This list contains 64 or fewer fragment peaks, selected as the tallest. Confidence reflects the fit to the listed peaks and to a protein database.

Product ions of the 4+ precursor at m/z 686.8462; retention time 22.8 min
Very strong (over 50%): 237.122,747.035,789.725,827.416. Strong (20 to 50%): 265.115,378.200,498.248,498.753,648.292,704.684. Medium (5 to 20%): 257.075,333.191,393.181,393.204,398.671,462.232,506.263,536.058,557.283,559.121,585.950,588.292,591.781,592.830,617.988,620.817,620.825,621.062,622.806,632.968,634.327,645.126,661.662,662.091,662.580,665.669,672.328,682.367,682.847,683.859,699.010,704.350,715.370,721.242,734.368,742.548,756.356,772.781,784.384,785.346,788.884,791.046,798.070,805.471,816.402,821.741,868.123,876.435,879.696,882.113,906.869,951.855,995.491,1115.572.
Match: TYLQQQMRQTTELQPLHGEESRA
Estimated probability: 99%
Molecular formula: C115H186N36O40S | Error: +7.6 ppm | Matched intensity: 62% | Bonds covered: 12 of 22 | Precursor neutral mass: 2743.356 Da | Order not shown by the fragments: T1-Y2, R8-Q9, T10-Q14, P15-L16, G18-E19, S21-A23
Peak annotations:
237.122: a2
265.115: b2
333.191: y3
378.200: b3
393.181: y7 2+
462.232: y4
498.248: y9 2+
498.753: y9 2+ 13C
506.263: b4
617.988: y16 3+
620.817: y21 4+
621.062: y21 4+ 13C
634.327: b5
648.292: y6
661.662: y17 3+
704.350: y18 3+
747.035: y19 3+
784.384: y14 2+
785.346: y7
789.725: y20 3+
827.416: y21 3+
995.491: y9

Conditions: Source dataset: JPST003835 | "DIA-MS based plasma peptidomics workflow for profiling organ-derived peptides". Organism(s): Mus musculus. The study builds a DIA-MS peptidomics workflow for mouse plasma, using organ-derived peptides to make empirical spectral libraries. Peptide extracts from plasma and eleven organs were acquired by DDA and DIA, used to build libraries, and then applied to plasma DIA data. The sample: material: pancreas; extract: endogenous peptide extract. No enzymatic digestion preceded the measurement of these peptides. The experiment used timsTOF HT as its mass spectrometer.